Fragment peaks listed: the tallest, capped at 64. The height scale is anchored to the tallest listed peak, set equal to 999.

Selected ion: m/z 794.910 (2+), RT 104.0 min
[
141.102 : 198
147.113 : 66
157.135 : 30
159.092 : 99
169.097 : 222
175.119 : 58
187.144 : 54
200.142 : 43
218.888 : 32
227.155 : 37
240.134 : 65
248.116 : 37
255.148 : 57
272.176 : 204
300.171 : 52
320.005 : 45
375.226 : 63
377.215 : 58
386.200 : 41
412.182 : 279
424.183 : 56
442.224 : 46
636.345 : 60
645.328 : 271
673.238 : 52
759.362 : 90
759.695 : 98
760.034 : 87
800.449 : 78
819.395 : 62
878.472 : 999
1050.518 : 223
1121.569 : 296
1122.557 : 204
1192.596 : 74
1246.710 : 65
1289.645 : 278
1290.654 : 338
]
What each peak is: {"internal PA-CO": 141.10, "imm. W": 159.09, "internal PA": 169.10, "y1+": 175.12, "internal PAA": 240.13, "a2+": 272.18, "b2+": 300.17, "y3+": 377.22, "internal PAAGD": 412.18, "y12++": 645.33, "y7+": 878.47, "y9+": 1050.52, "y10+": 1121.57, "y11+": 1192.60, "y12+": 1289.65, "y12+ iso1": 1290.65}
Peptide call: WLPAAGDPQYITTR, 0.99
PTMs: none | Molecular formula: C73H109N19O21 | Intensity explained: 73% | Backbone bonds with an ion: 7 of 13 | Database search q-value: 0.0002 | Measured neutral mass: 1587.805 Da

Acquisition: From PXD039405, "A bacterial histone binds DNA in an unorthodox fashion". Recorded for this sample: organism: Bdellovibrio bacteriovorus; material: cells; extract: whole cell extract; method: Q Exactive, HCD, 120 min gradient. enzyme=trypsin. Fragmentation was carried out by HCD.